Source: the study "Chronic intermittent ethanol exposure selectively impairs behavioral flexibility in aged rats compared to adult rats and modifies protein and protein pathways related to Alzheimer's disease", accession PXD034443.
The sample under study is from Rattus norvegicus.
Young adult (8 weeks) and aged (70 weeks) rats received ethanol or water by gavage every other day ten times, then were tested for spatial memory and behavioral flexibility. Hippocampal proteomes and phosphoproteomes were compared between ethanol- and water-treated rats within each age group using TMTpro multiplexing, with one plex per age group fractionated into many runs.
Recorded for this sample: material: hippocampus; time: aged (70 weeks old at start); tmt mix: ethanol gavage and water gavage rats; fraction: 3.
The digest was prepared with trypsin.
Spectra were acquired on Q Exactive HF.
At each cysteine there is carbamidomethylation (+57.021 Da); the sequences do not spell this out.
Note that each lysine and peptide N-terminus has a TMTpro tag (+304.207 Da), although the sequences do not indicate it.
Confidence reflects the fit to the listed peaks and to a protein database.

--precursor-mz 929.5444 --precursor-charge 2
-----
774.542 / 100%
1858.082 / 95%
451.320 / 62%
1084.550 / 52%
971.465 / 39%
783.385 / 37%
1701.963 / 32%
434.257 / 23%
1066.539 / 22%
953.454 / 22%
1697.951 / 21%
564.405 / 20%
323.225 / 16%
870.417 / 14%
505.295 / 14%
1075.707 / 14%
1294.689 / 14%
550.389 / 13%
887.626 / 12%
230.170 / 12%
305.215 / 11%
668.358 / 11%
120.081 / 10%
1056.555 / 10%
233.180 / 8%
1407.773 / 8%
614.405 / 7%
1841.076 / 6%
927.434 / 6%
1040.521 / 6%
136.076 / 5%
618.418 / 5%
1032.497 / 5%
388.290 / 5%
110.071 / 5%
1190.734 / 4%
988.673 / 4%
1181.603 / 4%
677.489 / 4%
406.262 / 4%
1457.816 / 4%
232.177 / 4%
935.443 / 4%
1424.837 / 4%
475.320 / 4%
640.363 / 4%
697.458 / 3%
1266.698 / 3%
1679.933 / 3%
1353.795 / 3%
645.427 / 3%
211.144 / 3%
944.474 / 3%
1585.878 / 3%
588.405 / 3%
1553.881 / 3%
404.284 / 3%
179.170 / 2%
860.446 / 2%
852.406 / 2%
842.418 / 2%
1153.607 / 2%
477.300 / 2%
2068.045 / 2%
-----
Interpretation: EAYDSTLPLIK (0.99)
Formula: C73[13C]14H142N14[15N]4O25
Calculated mass: 1857.0745 Da
Mass error: -0.1 ppm
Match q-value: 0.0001
Protein: Serine/threonine-protein kinase MRCK alpha (Cdc42bpa, O54874)
Location: 1218-1228
Protein's organism: Rattus norvegicus
Identified fragments:
- imm. Y, 136.076
- LP internal, 211.144
- whole tag, 305.215
- a1, 406.262
- b1, 434.257
- y1, 451.320
- a2, 477.300
- b2, 505.295
- y2, 564.405
- a3, 640.363
- b3, 668.358
- y3, 677.489
- y4, 774.542
- b4, 783.385
- a5, 842.418
- b5-H2O, 852.406
- b5, 870.417
- y5, 887.626
- b6-H2O, 953.454
- b6, 971.465
- y6, 988.673
- a7, 1056.555
- b7-H2O, 1066.539
- y7, 1075.707
- b7, 1084.550
- a8, 1153.607
- b8, 1181.603
- y8, 1190.734
- a9, 1266.698
- b9, 1294.689
- y9, 1353.795
- b10, 1407.773
- y10, 1424.837
- precursor, 1858.082